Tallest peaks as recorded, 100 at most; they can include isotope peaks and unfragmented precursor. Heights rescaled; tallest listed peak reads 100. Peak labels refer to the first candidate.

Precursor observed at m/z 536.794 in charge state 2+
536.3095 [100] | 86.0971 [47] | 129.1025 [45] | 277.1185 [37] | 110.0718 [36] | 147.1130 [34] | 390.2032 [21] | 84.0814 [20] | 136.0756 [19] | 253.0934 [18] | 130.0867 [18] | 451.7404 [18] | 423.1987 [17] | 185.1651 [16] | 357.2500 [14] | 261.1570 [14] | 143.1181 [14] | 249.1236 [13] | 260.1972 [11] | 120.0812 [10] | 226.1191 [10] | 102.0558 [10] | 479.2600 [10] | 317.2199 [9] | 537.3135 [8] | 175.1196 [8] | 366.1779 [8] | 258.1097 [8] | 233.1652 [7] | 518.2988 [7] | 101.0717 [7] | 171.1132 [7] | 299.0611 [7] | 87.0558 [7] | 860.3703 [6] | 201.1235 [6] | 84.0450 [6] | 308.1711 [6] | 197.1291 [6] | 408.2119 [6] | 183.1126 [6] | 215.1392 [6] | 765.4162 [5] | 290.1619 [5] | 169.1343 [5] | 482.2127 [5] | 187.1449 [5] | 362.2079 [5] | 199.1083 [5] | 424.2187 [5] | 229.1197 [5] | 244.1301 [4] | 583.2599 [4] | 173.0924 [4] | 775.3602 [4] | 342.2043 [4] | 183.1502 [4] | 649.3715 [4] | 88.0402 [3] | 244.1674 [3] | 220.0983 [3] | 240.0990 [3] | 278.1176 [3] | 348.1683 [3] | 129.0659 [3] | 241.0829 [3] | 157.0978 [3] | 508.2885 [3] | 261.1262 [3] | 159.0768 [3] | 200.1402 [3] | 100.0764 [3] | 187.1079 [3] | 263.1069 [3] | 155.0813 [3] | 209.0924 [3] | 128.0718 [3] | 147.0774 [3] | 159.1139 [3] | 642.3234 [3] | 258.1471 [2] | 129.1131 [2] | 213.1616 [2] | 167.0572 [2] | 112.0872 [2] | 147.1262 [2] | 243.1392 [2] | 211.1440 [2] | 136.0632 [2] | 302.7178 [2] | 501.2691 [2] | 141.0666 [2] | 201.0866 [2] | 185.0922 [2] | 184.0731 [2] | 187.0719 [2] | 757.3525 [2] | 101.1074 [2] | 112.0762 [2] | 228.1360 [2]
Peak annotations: 147.1130 (y1 +K), 261.1570 (y2 +N), 424.2187 (y3 +Y), 765.4162 (y6 +DIL), 451.7404 (y7++ +H), 501.2691 (y8++ +V), 171.1132 (b2 +AV), 308.1711 (b3 +H), 423.1987 (b4 +D), 649.3715 (b6 +IL), 129.1025 (y1-H2O), 130.0867 (y1-NH3), 244.1301 (y2-NH3), 290.1619 (b3-H2O), 143.1181 (a2), 342.2043 (internal DIL), 366.1779 (internal HDI), 479.2600 (internal HDIL), 84.0814 (K-NH3 immonium), 86.0971 (L/I immonium), 87.0558 (N immonium), 88.0402 (D immonium), 101.1074 (K immonium), 110.0718 (H immonium), 136.0756 (Y immonium)
Plausible peptides: {"AVHDILYNK": "99%"}
Modifications: none; Monoisotopic mass: 1071.5713 Da; Cleavages seen: 7 of 8; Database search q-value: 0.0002; Taxon: Caenorhabditis elegans; Order not shown by the fragments: none

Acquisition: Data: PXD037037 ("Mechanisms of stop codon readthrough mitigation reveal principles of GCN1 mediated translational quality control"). Organisms in this study: Caenorhabditis elegans and Homo sapiens. Protease: trypsin. Precursors were fragmented using HCD; instrument: Q Exactive HF.